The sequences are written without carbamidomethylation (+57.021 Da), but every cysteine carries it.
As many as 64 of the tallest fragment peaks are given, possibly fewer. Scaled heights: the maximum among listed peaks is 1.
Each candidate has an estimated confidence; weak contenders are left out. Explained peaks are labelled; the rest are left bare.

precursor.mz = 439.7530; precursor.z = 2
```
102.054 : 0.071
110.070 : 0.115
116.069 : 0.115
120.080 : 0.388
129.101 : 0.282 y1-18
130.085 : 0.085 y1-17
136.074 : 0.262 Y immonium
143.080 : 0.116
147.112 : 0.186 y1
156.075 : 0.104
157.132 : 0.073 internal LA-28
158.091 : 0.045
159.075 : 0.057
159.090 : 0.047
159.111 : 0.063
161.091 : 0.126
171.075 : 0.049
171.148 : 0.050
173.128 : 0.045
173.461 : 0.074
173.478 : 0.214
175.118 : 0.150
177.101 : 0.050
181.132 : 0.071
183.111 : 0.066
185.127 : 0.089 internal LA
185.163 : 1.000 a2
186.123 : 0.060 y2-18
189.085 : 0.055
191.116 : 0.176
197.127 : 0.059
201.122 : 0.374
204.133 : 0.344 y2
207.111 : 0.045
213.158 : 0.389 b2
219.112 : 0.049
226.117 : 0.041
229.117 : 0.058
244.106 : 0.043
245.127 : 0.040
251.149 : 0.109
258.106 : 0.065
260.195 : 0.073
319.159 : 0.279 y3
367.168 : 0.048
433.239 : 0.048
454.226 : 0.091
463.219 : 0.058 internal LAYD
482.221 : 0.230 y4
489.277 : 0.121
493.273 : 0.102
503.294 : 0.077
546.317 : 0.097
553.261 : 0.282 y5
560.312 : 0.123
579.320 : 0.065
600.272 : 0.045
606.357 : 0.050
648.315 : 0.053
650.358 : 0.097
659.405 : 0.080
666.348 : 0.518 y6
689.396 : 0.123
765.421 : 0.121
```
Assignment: LVLAYDGK, probability 99%
PTMs: none | Elemental formula: C41H67N9O12 | Theoretical neutral mass: 877.4909 Da | Precursor mass error: +0.6 ppm | Cleavages seen: 6 of 7 | Residues whose order the peaks leave open: L1-V2

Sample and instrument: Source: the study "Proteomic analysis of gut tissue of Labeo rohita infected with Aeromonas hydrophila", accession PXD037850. The sample was prepared from Labeo rohita. Enzyme used for proteolysis: trypsin. Instrument used: Orbitrap Fusion. Fragmentation used: HCD.